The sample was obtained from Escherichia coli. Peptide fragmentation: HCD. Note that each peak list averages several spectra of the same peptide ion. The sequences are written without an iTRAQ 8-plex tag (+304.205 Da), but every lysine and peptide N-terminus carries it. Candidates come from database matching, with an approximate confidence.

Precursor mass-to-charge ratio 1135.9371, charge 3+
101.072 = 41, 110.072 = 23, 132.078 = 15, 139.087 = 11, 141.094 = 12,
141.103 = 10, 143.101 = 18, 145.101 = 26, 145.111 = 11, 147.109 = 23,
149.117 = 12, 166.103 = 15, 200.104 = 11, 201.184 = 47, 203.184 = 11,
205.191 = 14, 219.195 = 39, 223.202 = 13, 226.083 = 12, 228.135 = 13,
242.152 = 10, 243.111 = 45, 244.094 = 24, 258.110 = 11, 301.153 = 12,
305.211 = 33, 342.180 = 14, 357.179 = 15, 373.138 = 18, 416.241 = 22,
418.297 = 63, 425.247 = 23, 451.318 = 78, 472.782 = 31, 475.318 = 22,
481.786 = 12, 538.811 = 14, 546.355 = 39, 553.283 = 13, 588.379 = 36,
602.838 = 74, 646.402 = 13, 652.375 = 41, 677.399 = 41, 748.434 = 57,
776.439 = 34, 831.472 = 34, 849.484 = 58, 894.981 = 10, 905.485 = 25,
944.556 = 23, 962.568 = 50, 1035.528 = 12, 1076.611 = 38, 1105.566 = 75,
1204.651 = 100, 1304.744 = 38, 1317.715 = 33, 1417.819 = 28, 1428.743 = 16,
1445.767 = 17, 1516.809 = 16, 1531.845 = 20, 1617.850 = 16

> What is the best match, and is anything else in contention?
LGAMATINQVIDQETAQLVAEEMGHK (98%)

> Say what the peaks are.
{"b9+": 1204.651, "y1+": 451.318, "y7+": 1105.566, "b1+": 418.297, "b6+": 849.484, "b5+": 748.434, "b7+": 962.568, "internal NQ": 243.111, "b4+": 677.399, "imm(Q)": 101.072, "b3+": 546.355, "b8+": 1076.611, "y2+": 588.379, "y4+": 776.439, "b6-H2O+": 831.472, "cleaved tag": 305.211, "y9+": 1317.715, "y5+": 905.485, "internal DQ": 244.094, "b7-H2O+": 944.556, "imm(H)": 110.072, "b2+": 475.318, "b12+": 1531.845, "internal DQE": 373.138, "y10+": 1445.767, "y12+": 1617.850, "y11+": 1516.809, "y10-NH3+": 1428.743, "internal IDQ": 357.179, "internal NQV": 342.180, "y7++": 553.283, "internal IN": 228.135, "internal TAQ": 301.153, "internal AQ": 200.104, "internal QE": 258.110, "internal QL": 242.152}

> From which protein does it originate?
Translation initiation factor IF-2 (infB, P0A705), residues 339 to 364.

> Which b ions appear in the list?
b1, b2, b3, b4, b5, b6, b7, b8, b9 and b12.

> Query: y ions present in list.
y1, y2, y4, y5, y7, y9, y10, y11 and y12.

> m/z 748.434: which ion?
The ion b5+ gives the peak at m/z 748.434; it corresponds to the first 5 residues (LGAMA), charge 1+.